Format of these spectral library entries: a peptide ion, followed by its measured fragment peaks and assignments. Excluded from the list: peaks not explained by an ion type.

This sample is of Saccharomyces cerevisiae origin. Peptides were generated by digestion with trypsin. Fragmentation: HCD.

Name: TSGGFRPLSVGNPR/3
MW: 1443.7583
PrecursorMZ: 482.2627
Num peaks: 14
112.0875 6 imm R-NH3
120.0812 19 imm F
161.0928 37 a(2)
175.1199 21 y(1)
189.0876 15 b(2)
255.1470 14 y(2)-NH3
272.1725 7 y(2)
443.2385 14 y(4)
571.8289 5 y(10)++
600.3405 20 y(11)++
628.8487 100 y(12)++
663.3623 9 y(13)-H2O++
672.3652 59 y(13)++
839.4719 25 y(8)
Posterior probability: 99%